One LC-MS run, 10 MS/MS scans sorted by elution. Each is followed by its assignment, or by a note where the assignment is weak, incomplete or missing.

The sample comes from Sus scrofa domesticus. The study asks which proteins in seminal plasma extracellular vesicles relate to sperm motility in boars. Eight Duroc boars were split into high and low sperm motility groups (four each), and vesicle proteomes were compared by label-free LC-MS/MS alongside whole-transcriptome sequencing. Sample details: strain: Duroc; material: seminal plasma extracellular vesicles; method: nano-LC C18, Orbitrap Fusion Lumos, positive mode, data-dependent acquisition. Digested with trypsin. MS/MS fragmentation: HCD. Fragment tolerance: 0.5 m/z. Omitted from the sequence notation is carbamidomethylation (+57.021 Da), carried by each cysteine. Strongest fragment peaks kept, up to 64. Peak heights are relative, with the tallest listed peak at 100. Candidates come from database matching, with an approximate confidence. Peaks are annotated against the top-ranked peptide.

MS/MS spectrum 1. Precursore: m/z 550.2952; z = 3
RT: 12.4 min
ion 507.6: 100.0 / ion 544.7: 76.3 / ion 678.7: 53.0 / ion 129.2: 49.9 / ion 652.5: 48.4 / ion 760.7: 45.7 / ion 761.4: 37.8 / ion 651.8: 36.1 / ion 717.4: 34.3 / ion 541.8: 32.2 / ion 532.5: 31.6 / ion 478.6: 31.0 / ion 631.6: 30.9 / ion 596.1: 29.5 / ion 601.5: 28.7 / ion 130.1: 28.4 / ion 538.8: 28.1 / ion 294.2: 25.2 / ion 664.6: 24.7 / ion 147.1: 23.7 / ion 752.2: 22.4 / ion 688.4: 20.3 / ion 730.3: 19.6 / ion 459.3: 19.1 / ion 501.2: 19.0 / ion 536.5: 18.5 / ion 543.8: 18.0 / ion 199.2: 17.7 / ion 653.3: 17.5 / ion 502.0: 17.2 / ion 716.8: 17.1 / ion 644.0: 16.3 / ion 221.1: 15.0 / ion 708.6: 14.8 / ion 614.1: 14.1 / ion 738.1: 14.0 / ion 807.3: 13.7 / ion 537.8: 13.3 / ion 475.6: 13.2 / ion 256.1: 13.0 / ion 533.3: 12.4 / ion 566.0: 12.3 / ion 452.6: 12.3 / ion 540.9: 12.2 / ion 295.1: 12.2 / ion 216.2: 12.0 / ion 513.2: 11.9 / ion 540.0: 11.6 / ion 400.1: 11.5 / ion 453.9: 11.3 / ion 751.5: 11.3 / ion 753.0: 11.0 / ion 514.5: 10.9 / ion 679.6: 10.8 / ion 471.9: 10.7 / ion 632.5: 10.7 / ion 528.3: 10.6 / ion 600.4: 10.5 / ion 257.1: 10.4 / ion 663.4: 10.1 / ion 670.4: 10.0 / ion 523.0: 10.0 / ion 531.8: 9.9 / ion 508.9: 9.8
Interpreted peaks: 147.1 is y_1, 294.2 is y_2, 528.3 is y_4, 475.6 is y_8^2, 531.8 is y_9^2, 596.1 is y_10^2, 631.6 is y_11^2, 688.4 is y_12^2, 717.4 is y_13^2, 478.6 is y_13^3, 760.7 is y_14^2, 507.6 is y_14^3, 459.3 is b_5, 678.7 is b_13^2, 129.2 is y_1-H2O, 199.2 is b_2-H2O, 256.1 is b_3-H2O, 544.7 is precursor-H2O^3
Match: [+42.0106]-SSGNAKIGHRAPHFK
Match confidence: 99%
Alternative assignments: nothing close
Calculated mass: 1647.8594 Da | Mass error: +2.7 ppm

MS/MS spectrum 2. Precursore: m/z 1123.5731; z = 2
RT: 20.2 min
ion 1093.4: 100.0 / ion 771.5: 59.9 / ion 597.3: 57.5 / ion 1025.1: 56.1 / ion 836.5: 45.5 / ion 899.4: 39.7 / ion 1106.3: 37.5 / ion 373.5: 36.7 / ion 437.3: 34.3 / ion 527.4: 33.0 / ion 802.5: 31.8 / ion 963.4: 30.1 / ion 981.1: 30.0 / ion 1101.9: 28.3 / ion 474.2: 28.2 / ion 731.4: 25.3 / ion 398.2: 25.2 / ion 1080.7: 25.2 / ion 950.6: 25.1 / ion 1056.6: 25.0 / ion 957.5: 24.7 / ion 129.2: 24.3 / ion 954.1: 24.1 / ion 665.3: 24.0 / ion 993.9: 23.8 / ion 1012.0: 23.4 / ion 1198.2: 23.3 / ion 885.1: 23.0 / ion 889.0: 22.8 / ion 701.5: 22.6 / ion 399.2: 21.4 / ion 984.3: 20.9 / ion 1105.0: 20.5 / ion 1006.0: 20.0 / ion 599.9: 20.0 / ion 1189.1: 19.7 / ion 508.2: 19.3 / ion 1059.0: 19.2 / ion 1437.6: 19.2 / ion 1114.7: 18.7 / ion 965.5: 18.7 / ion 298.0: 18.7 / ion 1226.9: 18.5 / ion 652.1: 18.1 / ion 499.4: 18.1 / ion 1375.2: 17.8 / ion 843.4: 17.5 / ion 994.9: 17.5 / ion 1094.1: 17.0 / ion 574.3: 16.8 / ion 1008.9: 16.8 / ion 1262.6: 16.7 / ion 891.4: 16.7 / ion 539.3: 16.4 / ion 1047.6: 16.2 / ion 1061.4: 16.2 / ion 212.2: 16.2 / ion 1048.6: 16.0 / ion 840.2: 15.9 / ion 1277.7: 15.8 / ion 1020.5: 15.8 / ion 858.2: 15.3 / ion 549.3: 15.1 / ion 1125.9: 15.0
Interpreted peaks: no ion series assigned
Match: not identified

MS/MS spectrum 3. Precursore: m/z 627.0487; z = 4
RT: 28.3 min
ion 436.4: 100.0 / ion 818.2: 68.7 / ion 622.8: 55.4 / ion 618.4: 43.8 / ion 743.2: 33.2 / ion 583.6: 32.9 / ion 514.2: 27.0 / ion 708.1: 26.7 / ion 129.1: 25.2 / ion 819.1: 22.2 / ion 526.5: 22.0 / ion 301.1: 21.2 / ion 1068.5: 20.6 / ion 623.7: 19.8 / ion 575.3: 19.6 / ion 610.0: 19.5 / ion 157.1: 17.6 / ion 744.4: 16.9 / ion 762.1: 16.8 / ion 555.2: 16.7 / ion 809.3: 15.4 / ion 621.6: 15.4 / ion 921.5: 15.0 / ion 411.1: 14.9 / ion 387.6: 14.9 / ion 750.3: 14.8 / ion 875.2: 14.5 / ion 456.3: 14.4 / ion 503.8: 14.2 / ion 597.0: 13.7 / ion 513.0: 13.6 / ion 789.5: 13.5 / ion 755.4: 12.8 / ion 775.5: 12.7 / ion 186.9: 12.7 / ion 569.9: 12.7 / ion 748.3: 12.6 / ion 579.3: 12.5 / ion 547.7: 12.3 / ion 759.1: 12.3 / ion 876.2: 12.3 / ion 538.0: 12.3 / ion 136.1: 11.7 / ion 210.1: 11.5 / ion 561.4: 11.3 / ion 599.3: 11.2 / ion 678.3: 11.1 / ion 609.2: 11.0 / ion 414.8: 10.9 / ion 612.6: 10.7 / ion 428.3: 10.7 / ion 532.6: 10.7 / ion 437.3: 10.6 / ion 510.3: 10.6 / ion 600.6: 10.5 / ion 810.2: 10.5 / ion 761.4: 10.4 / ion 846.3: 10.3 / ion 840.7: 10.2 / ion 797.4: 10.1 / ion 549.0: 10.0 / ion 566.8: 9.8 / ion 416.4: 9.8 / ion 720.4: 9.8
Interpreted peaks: no ion series assigned
Match: none found

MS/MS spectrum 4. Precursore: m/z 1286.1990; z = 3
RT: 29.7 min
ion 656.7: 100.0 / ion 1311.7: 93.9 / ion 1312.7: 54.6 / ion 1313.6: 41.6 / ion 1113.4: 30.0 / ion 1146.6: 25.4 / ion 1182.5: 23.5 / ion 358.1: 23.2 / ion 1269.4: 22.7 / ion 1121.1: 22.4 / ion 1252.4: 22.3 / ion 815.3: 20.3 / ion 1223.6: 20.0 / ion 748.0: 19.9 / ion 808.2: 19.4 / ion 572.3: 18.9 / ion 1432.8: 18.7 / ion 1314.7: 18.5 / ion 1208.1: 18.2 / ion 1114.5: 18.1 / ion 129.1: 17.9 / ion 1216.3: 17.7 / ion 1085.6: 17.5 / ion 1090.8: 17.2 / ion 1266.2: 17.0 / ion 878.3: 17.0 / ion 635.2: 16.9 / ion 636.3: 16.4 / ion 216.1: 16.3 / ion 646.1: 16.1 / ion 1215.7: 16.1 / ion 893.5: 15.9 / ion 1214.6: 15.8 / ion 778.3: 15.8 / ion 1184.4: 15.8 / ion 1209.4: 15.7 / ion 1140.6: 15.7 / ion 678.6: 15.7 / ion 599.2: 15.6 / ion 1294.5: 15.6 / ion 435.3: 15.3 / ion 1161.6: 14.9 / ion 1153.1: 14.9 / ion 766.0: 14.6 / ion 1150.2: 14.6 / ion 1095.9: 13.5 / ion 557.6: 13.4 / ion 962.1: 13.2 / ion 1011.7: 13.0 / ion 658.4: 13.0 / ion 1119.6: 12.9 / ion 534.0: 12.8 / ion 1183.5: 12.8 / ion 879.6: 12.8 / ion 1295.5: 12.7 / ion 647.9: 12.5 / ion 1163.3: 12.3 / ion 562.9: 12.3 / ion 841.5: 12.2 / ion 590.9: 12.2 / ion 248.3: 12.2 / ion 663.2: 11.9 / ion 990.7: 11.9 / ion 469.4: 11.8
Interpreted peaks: 435.3 is y_3, 778.3 is y_6, 893.5 is y_7, 1113.4 is y_9, 1214.6 is y_10, 1311.7 is y_11, 656.7 is y_11^2, 1184.4 is b_9, 878.3 is b_15^2, 1095.9 is b_18^2, 129.1 is y_1-H2O, 1294.5 is y_11-NH3, 1208.1 is b_21-H2O^2, 1114.5 is y_9+i, 1295.5 is y_11-NH3+i, 1312.7 is y_11+i
Match: TKDCEECTCGQDAISCCNTAAIPTGYDTNKCQK
Match confidence: 90%
Alternative assignments: nothing close
Calculated mass: 3855.5573 Da | Mass error: +4.6 ppm

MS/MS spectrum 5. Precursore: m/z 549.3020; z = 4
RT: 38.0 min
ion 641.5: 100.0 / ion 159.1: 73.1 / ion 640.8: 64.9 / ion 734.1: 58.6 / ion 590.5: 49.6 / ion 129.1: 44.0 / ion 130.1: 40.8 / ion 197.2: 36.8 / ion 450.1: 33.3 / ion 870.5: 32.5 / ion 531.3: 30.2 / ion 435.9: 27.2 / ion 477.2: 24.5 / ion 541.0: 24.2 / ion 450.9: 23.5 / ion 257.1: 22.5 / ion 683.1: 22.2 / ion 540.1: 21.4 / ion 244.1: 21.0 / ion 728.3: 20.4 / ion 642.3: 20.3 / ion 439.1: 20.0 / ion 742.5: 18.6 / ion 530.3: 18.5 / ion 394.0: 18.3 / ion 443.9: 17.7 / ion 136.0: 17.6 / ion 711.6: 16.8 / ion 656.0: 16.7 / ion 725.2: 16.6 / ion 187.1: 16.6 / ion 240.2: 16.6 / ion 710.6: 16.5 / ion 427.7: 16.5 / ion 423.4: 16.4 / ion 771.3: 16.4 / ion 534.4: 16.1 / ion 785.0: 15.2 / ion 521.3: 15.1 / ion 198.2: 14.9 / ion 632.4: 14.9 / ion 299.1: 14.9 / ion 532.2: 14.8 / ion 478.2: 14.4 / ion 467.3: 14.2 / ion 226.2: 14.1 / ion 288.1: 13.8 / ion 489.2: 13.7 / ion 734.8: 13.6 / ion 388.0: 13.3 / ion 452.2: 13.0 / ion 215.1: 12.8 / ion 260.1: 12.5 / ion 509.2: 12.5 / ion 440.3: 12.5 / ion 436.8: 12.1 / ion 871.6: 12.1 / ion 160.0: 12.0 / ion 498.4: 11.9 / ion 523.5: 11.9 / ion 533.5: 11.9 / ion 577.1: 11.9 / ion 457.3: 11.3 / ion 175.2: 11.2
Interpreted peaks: no ion series assigned
Match: no reliable match

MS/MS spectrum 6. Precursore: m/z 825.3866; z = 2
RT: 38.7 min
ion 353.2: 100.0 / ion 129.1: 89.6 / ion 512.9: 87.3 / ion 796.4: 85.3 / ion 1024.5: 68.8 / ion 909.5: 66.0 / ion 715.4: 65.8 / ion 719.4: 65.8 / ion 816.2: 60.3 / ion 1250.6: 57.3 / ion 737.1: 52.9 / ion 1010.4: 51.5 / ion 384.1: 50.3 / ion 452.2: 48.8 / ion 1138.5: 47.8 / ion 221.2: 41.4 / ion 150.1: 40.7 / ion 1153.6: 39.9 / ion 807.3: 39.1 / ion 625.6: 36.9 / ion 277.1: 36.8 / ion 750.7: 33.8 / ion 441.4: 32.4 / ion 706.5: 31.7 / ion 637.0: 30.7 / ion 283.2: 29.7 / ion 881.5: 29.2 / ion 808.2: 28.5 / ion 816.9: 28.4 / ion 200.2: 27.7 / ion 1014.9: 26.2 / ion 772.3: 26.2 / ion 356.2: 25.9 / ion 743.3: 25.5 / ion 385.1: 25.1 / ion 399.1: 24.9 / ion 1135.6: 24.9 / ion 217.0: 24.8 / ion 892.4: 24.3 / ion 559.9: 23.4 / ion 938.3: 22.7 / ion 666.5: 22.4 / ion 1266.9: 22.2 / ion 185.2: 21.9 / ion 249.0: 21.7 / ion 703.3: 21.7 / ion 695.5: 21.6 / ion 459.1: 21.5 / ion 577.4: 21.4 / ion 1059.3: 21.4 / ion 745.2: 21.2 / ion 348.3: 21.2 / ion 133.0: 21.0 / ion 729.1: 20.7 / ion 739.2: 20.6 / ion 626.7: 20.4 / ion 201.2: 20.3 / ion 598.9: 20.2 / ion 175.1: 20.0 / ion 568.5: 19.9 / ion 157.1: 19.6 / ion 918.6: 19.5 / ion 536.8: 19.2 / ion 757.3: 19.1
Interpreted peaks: 150.1 is y_1, 221.2 is y_2, 1010.4 is y_8, 1138.5 is y_9, 283.2 is b_3, 384.1 is b_4, 796.4 is b_7, 909.5 is b_8, 1024.5 is b_9, 512.9 is b_9^2, 1153.6 is b_10, 577.4 is b_10^2, 715.4 is b_12^2, 133.0 is y_1-NH3, 892.4 is b_8-NH3, 1135.6 is b_10-H2O, 356.2 is a_4, 881.5 is a_8, 816.2 is precursor-H2O^2
Match: [-17.0265]-QGNTKQRIDEFEAM
Match confidence: 99%
Alternative assignments: nothing close
Calculated mass: 1648.7515 Da | Mass error: +4.3 ppm

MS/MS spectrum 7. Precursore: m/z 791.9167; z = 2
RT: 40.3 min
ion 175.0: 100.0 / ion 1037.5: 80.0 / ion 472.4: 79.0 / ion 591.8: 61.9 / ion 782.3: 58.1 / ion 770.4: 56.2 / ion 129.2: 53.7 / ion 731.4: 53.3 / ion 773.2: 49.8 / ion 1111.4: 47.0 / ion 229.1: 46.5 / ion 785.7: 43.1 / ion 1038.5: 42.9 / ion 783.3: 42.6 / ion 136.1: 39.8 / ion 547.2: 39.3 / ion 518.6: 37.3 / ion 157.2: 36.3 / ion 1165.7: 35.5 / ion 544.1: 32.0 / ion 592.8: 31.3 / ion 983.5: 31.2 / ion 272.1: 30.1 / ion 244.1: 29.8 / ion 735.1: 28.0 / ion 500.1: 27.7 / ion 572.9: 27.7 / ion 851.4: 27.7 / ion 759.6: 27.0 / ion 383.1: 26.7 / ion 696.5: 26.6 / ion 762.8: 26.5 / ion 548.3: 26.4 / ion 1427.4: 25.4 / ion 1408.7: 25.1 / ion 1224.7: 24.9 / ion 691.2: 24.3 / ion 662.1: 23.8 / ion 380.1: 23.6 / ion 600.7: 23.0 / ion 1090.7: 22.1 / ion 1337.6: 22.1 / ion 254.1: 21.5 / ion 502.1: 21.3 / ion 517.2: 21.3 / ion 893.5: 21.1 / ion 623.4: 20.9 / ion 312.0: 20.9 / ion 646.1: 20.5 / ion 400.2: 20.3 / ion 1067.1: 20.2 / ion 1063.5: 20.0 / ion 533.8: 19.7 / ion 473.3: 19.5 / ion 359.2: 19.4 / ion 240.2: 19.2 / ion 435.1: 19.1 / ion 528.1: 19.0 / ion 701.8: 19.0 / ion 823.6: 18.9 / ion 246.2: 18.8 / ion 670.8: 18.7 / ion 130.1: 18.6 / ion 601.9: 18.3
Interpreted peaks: 175.0 is y_1, 246.2 is y_2, 359.2 is y_3, 472.4 is y_4, 528.1 is y_9^2, 591.8 is y_10^2, 272.1 is b_3, 782.3 is b_7, 1111.4 is b_10, 1224.7 is b_11, 1337.6 is b_12, 1408.7 is b_13, 254.1 is b_3-H2O, 383.1 is b_4-H2O, 244.1 is a_3, 157.2 is a_2 or y_1-H2O, 473.3 is y_4+i
Match: [+42.0106]-AASEQPRAEELLAR
Match confidence: 98%
Alternative assignments: nothing close
Calculated mass: 1581.8111 Da | Mass error: +4.9 ppm

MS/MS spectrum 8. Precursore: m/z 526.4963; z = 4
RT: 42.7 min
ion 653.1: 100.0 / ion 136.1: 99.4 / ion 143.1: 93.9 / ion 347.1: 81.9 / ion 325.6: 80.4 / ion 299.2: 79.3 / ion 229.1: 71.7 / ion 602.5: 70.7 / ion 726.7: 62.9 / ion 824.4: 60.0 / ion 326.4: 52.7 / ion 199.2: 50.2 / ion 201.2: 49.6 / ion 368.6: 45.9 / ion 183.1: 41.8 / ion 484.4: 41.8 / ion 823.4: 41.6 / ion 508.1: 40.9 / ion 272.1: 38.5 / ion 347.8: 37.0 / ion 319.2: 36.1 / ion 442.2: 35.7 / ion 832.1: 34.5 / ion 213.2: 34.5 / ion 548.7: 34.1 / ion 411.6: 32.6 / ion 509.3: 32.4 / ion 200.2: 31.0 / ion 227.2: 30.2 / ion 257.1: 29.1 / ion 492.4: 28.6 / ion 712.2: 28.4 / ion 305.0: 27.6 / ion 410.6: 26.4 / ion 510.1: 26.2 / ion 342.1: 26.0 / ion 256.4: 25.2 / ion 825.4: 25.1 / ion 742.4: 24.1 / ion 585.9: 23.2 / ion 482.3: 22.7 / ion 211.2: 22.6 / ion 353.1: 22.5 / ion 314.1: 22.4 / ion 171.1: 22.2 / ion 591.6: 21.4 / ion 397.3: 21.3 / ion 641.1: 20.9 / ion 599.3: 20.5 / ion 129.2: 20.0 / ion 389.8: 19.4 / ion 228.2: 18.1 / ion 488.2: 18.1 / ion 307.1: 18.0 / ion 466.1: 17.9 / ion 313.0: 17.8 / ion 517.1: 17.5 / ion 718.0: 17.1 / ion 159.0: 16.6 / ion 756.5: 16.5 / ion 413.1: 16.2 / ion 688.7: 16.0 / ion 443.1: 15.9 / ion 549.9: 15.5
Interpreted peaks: 823.4 is y_6, 492.4 is y_7^2, 602.5 is y_9^2, 653.1 is y_10^2, 726.7 is y_11^2, 171.1 is b_2, 313.0 is b_4, 442.2 is b_5, 641.1 is b_12^2, 143.1 is a_2, 136.1 is imm. Y
Match: GIAAEPLFTGYCNHEHRM
Match confidence: 99%
Alternative assignments: nothing close
Calculated mass: 2101.9462 Da | Mass error: +4.7 ppm | Species: Sus scrofa

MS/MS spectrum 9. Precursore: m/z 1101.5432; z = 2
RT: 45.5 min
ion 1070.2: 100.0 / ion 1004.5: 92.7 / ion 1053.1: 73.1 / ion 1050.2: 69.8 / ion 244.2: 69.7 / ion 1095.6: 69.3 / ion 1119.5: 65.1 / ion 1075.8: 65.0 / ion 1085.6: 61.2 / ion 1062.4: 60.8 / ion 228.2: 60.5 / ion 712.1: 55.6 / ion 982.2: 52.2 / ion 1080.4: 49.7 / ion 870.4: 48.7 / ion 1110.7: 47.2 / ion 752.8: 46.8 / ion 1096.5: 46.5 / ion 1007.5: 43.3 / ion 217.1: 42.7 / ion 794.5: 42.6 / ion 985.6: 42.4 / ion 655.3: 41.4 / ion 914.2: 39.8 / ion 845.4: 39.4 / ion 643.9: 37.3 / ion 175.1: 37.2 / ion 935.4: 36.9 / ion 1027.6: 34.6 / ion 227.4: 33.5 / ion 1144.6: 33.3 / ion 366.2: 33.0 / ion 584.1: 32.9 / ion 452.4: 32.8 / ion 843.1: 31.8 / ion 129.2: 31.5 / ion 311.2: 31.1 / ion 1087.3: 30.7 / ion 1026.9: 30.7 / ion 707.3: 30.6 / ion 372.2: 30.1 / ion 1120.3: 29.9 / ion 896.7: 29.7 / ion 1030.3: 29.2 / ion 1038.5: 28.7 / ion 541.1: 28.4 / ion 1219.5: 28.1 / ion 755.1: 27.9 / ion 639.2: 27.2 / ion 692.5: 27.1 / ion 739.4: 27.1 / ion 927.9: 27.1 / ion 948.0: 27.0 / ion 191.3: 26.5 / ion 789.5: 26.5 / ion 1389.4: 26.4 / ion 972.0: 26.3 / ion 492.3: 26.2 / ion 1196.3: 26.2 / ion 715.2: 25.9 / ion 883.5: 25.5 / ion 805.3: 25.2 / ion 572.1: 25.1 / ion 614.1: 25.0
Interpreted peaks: no ion series assigned
Match: no confident match

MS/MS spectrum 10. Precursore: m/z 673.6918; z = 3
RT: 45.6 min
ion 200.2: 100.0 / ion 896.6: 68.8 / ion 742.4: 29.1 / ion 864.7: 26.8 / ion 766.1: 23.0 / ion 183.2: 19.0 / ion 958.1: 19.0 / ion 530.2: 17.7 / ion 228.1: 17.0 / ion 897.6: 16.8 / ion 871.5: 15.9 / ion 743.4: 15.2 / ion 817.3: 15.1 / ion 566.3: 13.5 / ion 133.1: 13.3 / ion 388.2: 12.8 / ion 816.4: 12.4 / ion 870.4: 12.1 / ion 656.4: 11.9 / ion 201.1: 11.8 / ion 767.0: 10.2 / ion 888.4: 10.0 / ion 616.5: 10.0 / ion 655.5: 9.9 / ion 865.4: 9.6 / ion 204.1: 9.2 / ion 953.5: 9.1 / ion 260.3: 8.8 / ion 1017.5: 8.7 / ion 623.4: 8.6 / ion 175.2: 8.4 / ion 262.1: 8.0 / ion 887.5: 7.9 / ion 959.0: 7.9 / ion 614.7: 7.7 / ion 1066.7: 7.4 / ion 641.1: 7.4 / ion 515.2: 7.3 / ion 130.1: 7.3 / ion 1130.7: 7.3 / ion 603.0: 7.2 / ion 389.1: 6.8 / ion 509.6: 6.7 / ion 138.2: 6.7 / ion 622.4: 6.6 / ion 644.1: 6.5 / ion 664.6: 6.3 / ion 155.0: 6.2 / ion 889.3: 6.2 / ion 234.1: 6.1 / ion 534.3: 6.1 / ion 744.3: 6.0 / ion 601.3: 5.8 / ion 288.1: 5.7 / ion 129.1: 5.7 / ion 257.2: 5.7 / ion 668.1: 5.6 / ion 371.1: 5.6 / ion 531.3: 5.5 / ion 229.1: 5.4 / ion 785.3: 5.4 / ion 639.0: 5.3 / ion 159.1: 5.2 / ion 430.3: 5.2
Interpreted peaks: 175.2 is y_1, 530.2 is y_4, 742.4 is y_6, 870.4 is y_7, 1017.5 is y_8, 1130.7 is y_9, 622.4 is y_10^2, 766.1 is y_12^2, 816.4 is y_13^2, 896.6 is y_14^2, 953.5 is y_15^2, 228.1 is b_2, 388.2 is b_3, 257.2 is y_2-NH3, 887.5 is y_14-H2O^2, 371.1 is b_3-NH3, 200.2 is a_2, 566.3 is y_9^2 or b_9-H2O^2, 159.1 is imm. W, 531.3 is y_4+i, 743.4 is y_6+i
Match: NLCTWTILM[+15.9949]KPDQKVR
Match confidence: 99%
Alternative assignments: nothing close
Calculated mass: 2018.0441 Da | Mass error: +4.7 ppm